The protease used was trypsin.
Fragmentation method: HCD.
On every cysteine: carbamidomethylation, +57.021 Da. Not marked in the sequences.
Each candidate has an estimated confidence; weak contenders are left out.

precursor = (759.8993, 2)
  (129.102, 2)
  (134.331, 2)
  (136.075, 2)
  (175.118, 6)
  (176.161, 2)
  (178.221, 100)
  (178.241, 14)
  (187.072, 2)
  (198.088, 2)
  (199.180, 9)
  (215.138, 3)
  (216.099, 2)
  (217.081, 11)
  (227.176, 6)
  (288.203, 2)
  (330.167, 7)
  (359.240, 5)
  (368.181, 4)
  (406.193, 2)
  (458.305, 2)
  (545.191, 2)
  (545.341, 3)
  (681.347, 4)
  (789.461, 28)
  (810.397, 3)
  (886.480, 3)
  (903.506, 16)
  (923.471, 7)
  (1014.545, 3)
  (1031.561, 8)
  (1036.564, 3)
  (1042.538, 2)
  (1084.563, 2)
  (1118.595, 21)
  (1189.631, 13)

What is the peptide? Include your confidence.
TDLASQNPFSVALR [very strong]

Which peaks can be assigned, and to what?
  175.118 y(1)
  198.088 int(SQ-H2O)
  216.099 int(SQ)
  217.081 b(2)
  288.203 y(2)
  330.167 b(3)
  359.240 y(3)
  458.305 y(4)
  545.341 y(5)
  789.461 y(7)
  886.480 y(8)-NH3
  903.506 y(8)
  1014.545 y(9)-NH3
  1031.561 y(9)
  1118.595 y(10)
  1189.631 y(11)